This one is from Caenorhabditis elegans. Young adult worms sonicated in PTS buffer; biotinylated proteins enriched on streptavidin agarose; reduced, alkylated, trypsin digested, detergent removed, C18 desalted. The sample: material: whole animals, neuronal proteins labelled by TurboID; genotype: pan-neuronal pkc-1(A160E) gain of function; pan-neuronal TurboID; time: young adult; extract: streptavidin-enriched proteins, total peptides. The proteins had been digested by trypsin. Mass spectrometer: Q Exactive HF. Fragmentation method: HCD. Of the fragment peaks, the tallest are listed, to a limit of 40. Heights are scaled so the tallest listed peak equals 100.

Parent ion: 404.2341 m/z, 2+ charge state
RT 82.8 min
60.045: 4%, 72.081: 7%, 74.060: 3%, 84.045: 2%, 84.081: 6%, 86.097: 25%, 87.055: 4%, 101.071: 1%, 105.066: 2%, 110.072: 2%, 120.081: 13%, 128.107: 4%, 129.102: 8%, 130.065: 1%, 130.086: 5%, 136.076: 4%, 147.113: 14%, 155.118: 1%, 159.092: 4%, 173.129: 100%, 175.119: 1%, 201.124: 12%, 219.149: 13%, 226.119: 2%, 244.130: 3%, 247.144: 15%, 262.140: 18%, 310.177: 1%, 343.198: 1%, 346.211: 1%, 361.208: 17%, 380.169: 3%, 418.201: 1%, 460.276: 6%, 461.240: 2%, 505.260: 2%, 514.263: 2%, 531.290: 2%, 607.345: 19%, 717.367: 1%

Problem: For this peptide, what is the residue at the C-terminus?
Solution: Residue: lysine (K).

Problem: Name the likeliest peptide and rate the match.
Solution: SIFVVDK - very strong

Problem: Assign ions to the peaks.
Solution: 173.129 -> a_2+; 86.097 -> L/I immonium; 607.345 -> y_5+; 262.140 -> y_2+; 361.208 -> y_3+; 247.144 -> internal FV; 147.113 -> y_1+; 120.081 -> F immonium; 219.149 -> internal FV-CO; 201.124 -> b_2+; 129.102 -> y_1-H2O+; 72.081 -> V immonium; 84.081 -> K-NH3 immonium; 460.276 -> y_4+; 130.086 -> y_1-NH3+; 60.045 -> a_1+; 244.130 -> y_2-H2O+; 461.240 -> internal FVVD; 343.198 -> y_3-H2O+; 346.211 -> internal FVV
Likely interfering peptide: HGNALWLNER (3+), giving 175.119 -> y_1+; 380.169 -> b_4+; 418.201 -> y_3+; 531.290 -> y_4+; 717.367 -> y_5+